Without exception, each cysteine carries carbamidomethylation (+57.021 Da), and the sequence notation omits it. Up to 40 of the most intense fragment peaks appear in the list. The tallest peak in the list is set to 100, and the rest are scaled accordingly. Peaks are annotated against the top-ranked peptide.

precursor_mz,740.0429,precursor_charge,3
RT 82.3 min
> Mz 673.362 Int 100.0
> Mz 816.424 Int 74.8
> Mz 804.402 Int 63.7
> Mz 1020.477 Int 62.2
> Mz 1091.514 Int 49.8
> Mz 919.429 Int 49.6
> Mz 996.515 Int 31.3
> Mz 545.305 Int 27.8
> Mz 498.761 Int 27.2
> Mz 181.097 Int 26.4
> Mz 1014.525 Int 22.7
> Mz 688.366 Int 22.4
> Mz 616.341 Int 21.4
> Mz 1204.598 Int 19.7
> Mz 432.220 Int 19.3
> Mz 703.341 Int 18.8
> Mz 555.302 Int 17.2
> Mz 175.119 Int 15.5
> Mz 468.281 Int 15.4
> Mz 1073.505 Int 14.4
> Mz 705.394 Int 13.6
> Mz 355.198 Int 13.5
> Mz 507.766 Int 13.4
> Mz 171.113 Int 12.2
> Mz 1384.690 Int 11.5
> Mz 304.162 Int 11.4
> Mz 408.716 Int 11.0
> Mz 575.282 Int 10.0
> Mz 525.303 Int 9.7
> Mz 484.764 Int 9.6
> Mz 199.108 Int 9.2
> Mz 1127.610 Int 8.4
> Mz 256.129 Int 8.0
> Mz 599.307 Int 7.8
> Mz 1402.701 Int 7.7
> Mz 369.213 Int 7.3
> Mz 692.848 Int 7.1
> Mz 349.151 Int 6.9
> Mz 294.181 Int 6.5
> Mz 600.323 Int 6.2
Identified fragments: 175.12 -> y1 +R; 304.16 -> y2 +E; 432.22 -> y3 +Q; 545.31 -> y4 +L; 616.34 -> y5 +A; 673.36 -> y6 +G; 804.40 -> y7 +M; 919.43 -> y8 +D; 1020.48 -> y9 +T; 1091.51 -> y10 +A; 1204.60 -> y11 +L; 1402.70 -> y13 +PT; 369.21 -> b4; 468.28 -> b5 +V; 525.30 -> b6 +G; 688.37 -> b7 +Y; 816.42 -> b8 +Q; 1014.53 -> b10 +PT; 1127.61 -> b11 +L; 1073.51 -> y10-H2O; 1384.69 -> y13-H2O; 692.85 -> y13-H2O^2; 996.52 -> b10-H2O; 171.11 -> internal-AV; 181.10 -> internal-PT-H2O; 199.11 -> internal-PT; 256.13 -> internal-PSA; 349.15 -> internal-GYQ; 355.20 -> internal-PSAV; 575.28 -> internal-PSAVGY; 599.31 -> internal-PTLATD
Leading candidate: IPSAVGYQPTLATDMGALQER (0.98)
Chemical formula: C96H156N26O32S; Monoisotopic mass: 2217.1100 Da; Mass error: -1.4 ppm; Matched intensity: 86%; Backbone bonds with an ion: 16 of 20; Residues whose order the peaks leave open: I1-A4, P9-T10

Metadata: organism=Methylocystis hydrogenophila. Sample details: strain: SC2; material: cells. Proteins were proteolysed with trypsin. MS used: Q Exactive.